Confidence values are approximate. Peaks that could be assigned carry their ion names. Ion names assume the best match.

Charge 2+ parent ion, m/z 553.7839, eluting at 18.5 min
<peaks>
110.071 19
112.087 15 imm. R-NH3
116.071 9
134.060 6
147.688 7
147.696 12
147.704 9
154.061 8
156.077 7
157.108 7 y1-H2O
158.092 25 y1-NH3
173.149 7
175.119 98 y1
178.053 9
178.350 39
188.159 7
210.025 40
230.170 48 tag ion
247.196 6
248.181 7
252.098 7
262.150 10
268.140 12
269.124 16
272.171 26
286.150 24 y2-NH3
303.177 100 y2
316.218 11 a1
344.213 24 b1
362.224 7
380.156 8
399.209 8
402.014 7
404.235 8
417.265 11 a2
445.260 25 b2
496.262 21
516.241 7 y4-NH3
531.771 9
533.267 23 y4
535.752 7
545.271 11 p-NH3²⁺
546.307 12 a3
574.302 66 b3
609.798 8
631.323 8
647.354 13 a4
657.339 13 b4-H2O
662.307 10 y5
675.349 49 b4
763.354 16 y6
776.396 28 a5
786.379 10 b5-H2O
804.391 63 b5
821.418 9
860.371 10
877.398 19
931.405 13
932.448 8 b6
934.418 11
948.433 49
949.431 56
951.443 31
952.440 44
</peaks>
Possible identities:
- [+229.1629]-NTETEQR 0.99
Monoisotopic mass: 1105.5567 Da
Precursor error: -3.1 ppm
Observed mass: 1105.553 Da

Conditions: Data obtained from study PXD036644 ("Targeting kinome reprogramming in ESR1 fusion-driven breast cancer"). Organisms in this study: Homo sapiens and Mus musculus. Sample conditions: material: patient-derived xenograft tumor; clinical group: ER-positive breast cancer; fraction: 04. Proteins were cut into peptides with trypsin. The spectra come from LTQ Orbitrap, and fragmentation was by HCD.